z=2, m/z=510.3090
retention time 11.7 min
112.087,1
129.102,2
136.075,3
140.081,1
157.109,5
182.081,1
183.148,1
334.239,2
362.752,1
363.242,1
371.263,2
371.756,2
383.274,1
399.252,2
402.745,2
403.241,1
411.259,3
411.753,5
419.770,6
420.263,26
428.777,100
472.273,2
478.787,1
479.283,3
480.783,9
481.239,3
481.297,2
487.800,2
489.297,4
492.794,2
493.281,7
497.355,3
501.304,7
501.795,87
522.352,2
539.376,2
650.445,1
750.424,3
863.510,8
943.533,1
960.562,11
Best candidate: RLLRKGNY (98%)
Calculated monoisotopic mass: 1018.6036 Da
Precursor mass error: -0.1 ppm
Cleavages seen: 7 of 7
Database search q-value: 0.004
Neutral mass: 1018.603 Da
Order taken from the database: none
Annotated peaks: y1 at 182.081, y4 at 481.239, y6 at 750.424, y7 at 863.510, b3 at 383.274, b4 at 539.376, b5²⁺ at 334.239, b6²⁺ at 362.752, b7²⁺ at 419.770, b4-NH3 at 522.352, b5-NH3 at 650.445, b7-NH3²⁺ at 411.259, parent-H2O²⁺ at 501.304, parent-NH3²⁺ at 501.795, immonium R-NH3 at 112.087, immonium Y at 136.075

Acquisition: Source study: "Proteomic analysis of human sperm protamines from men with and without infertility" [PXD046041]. Species of origin: Homo sapiens. Sample conditions: material: sperm; extract: acid-extracted protamines, gel bands of protamine 1 and 2. The enzyme used for digestion was chymotrypsin. The instrument was Orbitrap Fusion Lumos.